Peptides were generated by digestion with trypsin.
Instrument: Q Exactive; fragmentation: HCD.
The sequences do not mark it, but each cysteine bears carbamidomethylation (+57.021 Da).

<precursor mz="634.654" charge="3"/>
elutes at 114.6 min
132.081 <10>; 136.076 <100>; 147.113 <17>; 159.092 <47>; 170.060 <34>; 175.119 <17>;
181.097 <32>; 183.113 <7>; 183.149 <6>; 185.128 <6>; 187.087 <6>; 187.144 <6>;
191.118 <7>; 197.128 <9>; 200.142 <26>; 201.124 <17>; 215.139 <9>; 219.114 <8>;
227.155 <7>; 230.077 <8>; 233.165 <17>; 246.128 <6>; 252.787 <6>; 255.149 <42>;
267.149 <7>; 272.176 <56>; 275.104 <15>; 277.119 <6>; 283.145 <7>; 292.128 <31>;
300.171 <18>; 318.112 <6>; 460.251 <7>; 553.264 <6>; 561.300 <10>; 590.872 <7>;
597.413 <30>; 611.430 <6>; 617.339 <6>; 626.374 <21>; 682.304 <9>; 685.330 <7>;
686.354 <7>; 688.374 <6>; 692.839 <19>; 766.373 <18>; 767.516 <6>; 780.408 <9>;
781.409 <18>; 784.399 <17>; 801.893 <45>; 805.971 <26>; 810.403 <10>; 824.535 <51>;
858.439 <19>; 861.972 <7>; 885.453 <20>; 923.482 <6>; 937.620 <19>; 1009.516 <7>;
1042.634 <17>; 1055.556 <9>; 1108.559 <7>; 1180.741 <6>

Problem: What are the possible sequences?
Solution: WLAFFENALKENYEK
Reliability: 99%

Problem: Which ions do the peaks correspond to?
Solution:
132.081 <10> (unassigned); 136.076 <100> (Imm-Y); 147.113 <17> (y1); 159.092 <47> (Imm-W); 170.060 <34> (unassigned); 175.119 <17> (unassigned);
181.097 <32> (unassigned); 183.113 <7> (unassigned); 183.149 <6> (unassigned); 185.128 <6> (unassigned); 187.087 <6> (unassigned); 187.144 <6> (unassigned);
191.118 <7> (unassigned); 197.128 <9> (unassigned); 200.142 <26> (unassigned); 201.124 <17> (unassigned); 215.139 <9> (unassigned); 219.114 <8> (unassigned);
227.155 <7> (unassigned); 230.077 <8> (unassigned); 233.165 <17> (unassigned); 246.128 <6> (unassigned); 252.787 <6> (unassigned); 255.149 <42> (unassigned);
267.149 <7> (unassigned); 272.176 <56> (a2); 275.104 <15> (unassigned); 277.119 <6> (unassigned); 283.145 <7> (unassigned); 292.128 <31> (unassigned);
300.171 <18> (b2); 318.112 <6> (unassigned); 460.251 <7> (unassigned); 553.264 <6> (y4); 561.300 <10> (unassigned); 590.872 <7> (unassigned);
597.413 <30> (unassigned); 611.430 <6> (unassigned); 617.339 <6> (unassigned); 626.374 <21> (unassigned); 682.304 <9> (y5); 685.330 <7> (unassigned);
686.354 <7> (unassigned); 688.374 <6> (unassigned); 692.839 <19> (y11++); 766.373 <18> (y12++); 767.516 <6> (unassigned); 780.408 <9> (unassigned);
781.409 <18> (unassigned); 784.399 <17> (unassigned); 801.893 <45> (y13++); 805.971 <26> (unassigned); 810.403 <10> (y6); 824.535 <51> (unassigned);
858.439 <19> (y14++); 861.972 <7> (unassigned); 885.453 <20> (unassigned); 923.482 <6> (y7); 937.620 <19> (unassigned); 1009.516 <7> (unassigned);
1042.634 <17> (unassigned); 1055.556 <9> (unassigned); 1108.559 <7> (y9); 1180.741 <6> (unassigned)

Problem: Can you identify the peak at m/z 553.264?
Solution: m/z: 553.264 | Ion: y4 | Description: the last 4 residues (NYEK), charge 1+